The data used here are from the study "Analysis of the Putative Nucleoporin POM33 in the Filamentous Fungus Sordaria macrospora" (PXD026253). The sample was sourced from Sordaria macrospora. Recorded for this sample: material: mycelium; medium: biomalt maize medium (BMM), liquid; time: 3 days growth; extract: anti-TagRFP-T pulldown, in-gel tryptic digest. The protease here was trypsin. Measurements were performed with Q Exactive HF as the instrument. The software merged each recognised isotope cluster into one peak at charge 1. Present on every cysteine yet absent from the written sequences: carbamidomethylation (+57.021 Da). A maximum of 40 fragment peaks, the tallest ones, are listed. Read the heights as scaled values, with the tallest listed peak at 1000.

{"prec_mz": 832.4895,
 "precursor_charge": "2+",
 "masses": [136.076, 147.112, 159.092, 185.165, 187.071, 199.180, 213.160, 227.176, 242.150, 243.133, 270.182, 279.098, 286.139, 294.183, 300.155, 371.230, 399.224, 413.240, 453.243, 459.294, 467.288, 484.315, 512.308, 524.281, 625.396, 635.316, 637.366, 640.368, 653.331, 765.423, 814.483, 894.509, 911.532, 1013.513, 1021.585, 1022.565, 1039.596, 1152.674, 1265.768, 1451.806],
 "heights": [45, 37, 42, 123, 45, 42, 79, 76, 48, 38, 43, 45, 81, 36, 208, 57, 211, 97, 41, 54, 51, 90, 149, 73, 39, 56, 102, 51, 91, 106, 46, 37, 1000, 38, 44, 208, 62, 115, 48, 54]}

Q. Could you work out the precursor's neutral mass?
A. M = (m/z − 1.00728) × 2 = 1662.964 Da.

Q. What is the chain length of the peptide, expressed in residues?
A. Number of residues: 16.

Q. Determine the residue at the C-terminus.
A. Lysine, symbol K.

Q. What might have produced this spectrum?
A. {"IVGELLQPGGLQALQK": "99%"}

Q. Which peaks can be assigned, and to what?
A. 147.112: y1; 459.294: y4; 814.483: y8; 911.532: y9; 1039.596: y10; 1152.674: y11; 1265.768: y12; 213.160: b2; 270.182: b3; 399.224: b4; 512.308: b5; 625.396: b6; 371.230: y3-NH3; 894.509: y9-NH3; 1022.565: y10-NH3; 185.165: a2; 484.315: a5; 187.071: internal GE; 199.180: internal LL-CO; 227.176: internal LL; 242.150: internal LQ; 243.133: internal EL; 286.139: internal VGE; 300.155: internal GEL; 413.240: internal GELL; 453.243: internal PGGLQ; 524.281: internal PGGLQA

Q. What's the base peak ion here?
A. mz=911.532; ion=y9; description=the last 9 residues (PGGLQALQK), charge 1+

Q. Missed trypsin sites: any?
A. None present.

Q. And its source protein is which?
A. Squalene monooxygenase (SMACR_00934, A0A8S8ZTE7), residues 60 to 75.